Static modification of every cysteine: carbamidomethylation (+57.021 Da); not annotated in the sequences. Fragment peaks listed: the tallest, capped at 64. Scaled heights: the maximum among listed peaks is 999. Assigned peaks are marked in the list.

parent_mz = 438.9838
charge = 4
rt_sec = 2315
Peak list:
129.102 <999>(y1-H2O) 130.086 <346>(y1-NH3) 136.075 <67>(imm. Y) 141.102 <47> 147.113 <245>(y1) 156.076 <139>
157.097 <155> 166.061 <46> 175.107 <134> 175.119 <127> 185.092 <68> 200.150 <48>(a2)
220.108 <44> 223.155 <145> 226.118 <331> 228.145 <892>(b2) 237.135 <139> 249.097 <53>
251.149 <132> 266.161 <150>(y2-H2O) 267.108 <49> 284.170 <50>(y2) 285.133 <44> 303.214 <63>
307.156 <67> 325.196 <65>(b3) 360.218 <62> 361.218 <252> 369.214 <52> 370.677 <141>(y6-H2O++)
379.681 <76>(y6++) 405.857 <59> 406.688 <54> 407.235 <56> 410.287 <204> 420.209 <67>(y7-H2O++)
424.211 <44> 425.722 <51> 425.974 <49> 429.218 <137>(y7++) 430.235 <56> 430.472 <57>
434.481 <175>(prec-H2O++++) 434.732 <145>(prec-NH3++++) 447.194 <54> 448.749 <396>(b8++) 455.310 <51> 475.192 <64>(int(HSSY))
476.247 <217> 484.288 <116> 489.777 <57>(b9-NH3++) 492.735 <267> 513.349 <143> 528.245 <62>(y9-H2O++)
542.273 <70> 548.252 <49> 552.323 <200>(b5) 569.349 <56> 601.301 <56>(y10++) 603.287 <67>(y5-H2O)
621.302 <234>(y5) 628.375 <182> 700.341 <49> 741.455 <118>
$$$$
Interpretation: RAPLNKTDVHSSYHK (0.99)
PTMs: none | Elemental formula: C76H121N25O23 | Monoisotopic mass: 1751.9067 Da | Error: -0.4 ppm | Order not fixed by the main ion series: R1-A2, L4-N5, K6-D8, S11-Y13

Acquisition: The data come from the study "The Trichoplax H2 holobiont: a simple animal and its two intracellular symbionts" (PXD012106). The sample was prepared from Trichoplax sp. H2. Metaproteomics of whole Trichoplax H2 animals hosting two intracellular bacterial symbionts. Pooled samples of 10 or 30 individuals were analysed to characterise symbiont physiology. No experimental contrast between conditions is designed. Recorded for this sample: material: whole animals. Proteolysis: trypsin. The measurements used Q Exactive as the mass spectrometer and HCD for fragmentation.